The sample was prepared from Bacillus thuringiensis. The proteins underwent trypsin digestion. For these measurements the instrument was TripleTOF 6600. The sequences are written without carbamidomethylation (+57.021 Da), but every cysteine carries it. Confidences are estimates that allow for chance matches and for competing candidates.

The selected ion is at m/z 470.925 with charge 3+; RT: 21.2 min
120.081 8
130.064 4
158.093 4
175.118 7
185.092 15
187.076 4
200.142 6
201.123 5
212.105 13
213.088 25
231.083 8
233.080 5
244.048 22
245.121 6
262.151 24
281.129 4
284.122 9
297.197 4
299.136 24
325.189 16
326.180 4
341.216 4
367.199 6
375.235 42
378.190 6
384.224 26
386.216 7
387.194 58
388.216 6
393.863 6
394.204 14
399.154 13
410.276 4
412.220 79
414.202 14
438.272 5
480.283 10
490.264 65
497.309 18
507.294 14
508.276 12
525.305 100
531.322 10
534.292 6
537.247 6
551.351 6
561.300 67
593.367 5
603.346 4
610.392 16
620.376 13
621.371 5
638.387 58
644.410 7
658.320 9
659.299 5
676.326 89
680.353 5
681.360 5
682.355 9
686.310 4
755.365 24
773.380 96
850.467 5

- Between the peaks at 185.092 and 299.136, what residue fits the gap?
  Taking the difference yields 114.044, in agreement with asparagine (N), residue mass 114.043.

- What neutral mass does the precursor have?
  Applying (m/z − 1.00728) × 3 yields 1409.753 Da.

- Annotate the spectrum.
  - y1, 175.118
- y2, 262.151
- y3, 375.235
- y4, 490.264
- y5, 561.300
- y6, 676.326
- y7, 773.380
- y7^2+, 387.194
- b2, 185.092
- b3, 299.136
- b4, 412.220
- b5, 525.305
- b6, 638.387
- b8, 850.467
- y1-NH3, 158.093
- y2-NH3, 245.121
- y6-H2O, 658.320
- y6-NH3, 659.299
- y7-H2O, 755.365
- y7-H2O^2+, 378.190
- b5-H2O, 507.294
- b5-NH3, 508.276
- b6-H2O, 620.376
- a4, 384.224
- a5, 497.309
- a6, 610.392
- int(LS), 201.123
- int(PN), 212.105
- int(PD), 213.088
- int(PDA), 284.122
- int(PNI), 325.189
- int(PDAD), 399.154
- int(PNII), 438.272

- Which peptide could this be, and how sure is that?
  * SPNIILPDADLSR 0.99